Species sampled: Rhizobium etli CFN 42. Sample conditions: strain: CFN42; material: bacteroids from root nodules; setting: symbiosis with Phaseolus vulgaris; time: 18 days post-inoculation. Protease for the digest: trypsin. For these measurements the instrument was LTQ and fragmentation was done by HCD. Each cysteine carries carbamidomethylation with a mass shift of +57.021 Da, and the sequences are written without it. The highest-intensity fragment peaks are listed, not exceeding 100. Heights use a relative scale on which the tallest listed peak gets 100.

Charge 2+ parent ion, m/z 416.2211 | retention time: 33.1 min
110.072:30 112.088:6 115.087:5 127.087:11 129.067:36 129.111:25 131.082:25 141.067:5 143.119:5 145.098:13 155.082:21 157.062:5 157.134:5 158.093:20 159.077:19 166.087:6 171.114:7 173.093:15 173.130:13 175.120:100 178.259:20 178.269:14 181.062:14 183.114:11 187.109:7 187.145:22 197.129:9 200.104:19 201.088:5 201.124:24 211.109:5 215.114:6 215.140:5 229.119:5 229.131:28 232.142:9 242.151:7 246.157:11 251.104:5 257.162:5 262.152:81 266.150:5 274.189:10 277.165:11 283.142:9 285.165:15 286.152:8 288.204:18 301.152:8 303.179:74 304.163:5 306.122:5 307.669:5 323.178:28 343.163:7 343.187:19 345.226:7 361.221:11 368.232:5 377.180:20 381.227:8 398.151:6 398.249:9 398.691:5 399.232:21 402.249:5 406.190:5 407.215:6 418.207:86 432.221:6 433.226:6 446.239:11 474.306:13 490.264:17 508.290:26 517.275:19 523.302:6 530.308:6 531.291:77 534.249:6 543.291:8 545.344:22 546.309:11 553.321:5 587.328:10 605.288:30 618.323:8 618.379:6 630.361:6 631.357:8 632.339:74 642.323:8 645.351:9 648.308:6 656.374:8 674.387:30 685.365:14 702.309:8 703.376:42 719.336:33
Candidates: {"GAATLDAGR": "secure, 99%"}
Mods: none
Explained intensity: 38%
Backbone bonds with an ion: 7 of 8
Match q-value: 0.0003
Protein's organism: Rhizobium etli
Observed mass: 830.428 Da
Order taken from the database: G1-A2
Assignments: 175.120 is y1, 232.142 is y2, 303.179 is y3, 418.207 is y4, 531.291 is y5, 266.150 is y5^2, 632.339 is y6, 703.376 is y7, 129.067 is b2, 200.104 is b3, 301.152 is b4, 158.093 is y1-NH3, 215.114 is y2-NH3, 286.152 is y3-NH3, 307.669 is y6-H2O^2, 685.365 is y7-H2O, 343.187 is y7-H2O^2, 283.142 is b4-H2O, 407.215 is precursor-H2O^2, 112.088 is imm R-NH3